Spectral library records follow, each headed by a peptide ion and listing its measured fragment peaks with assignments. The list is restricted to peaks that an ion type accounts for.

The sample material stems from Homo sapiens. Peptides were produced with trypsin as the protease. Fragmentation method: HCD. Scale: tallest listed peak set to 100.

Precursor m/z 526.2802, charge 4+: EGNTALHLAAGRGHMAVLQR
633.846, 100.0 <y(12)++>
690.388, 86.3 <y(13)++>
506.281, 51.5 <y(14)+++>
598.328, 33.1 <y(11)++>
515.332, 31.6 <y(4)>
567.655, 30.8 <y(16)+++>
110.072, 29.5 <imm. H>
543.977, 27.7 <y(15)+++>
251.150, 25.0 <int. LH>
586.369, 24.9 <y(5)>
758.917, 24.5 <y(14)++>
416.261, 24.4 <y(3)>
175.119, 19.6 <y(1)>
601.336, 19.6 <y(17)+++>
283.104, 19.5 <b(3)-H2O>
169.061, 18.8 <b(2)-H2O>
684.349, 16.3 <b(14)-H2O++>
384.151, 16.0 <b(4)-H2O>
242.150, 11.5 <int. LQ>
322.188, 10.7 <int. ALH>
223.155, 10.2 <int. LH-CO>
562.807, 10.1 <y(10)++>
717.401, 8.2 <y(6)>
625.338, 8.1 <y(12)-NH3++>
173.093, 7.8 <int. TA>
815.459, 7.6 <y(15)++>
658.359, 7.2 <y(19)+++>
216.098, 7.1 <int. NT>
303.177, 7.0 <y(2)>
P(correct): 99%

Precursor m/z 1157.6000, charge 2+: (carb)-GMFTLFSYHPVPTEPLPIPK
244.164, 100.0 <y(2)>
1187.698, 59.5 <y(11)>
575.261, 47.2 <b(5)-H2O>
462.179, 41.8 <b(4)-H2O>
129.102, 28.8 <y(1)-H2O>
1127.495, 28.8 <b(9)>
480.189, 25.0 <b(4)>
1323.632, 24.1 <b(11)>
1324.751, 24.0 <y(12)>
991.574, 23.6 <y(9)>
120.081, 22.5 <imm. F>
664.435, 21.3 <y(6)>
1860.869, 13.0 <b(16)>
1650.761, 12.7 <b(14)>
147.112, 11.9 <y(1)>
454.299, 11.1 <y(4)>
2071.034, 10.9 <b(18)>
593.271, 9.0 <b(5)>
183.148, 8.2 <int. PL-CO>
226.153, 8.1 <y(2)-H2O>
136.075, 8.0 <imm. Y>
211.143, 7.5 <int. PL>
379.143, 7.1 <b(3)>
328.148, 6.9 <int. PTE>
232.073, 6.2 <b(2)>
249.120, 5.8 <int. FT>
169.133, 5.0 <int. PV-CO>
130.087, 4.9 <y(1)-NH3>
197.128, 4.6 <int. PV>
P(correct): 99%